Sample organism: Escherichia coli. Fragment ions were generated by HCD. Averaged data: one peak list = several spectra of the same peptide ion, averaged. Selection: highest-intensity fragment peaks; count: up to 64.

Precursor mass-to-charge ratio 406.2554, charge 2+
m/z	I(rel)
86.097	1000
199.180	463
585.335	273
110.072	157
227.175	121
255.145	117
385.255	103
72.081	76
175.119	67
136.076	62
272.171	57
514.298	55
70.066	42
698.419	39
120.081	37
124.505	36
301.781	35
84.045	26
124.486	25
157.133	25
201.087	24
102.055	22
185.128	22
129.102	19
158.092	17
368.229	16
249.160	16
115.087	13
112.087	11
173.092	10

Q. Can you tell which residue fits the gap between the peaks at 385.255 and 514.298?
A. The interval measures 129.043 and matches glutamate (E), residue mass 129.043.

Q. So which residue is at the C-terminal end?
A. Arginine, i.e. R.

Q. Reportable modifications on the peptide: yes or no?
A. No reportable modification.

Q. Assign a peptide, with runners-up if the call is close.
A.
1. LLAELPR: 99%

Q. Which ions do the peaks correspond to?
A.
ion	m/z
y1	175.119
y2	272.171
y3	385.255
y4	514.298
y5	585.335
y6	698.419
b2	227.175
y1-NH3	158.092
y2-NH3	255.145
y3-NH3	368.229
a2	199.180
internal LA-CO	157.133
internal AE-CO	173.092
internal LA	185.128
internal AE	201.087
imm P	70.066
imm E-H2O	84.045
imm L/I	86.097
imm E	102.055
imm R-NH3	112.087

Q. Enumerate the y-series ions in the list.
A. y1, y2, y3, y4, y5 and y6.

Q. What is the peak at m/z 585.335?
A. The ion at m/z 585.335 is y5, corresponding to the last 5 residues (AELPR), charge 1+.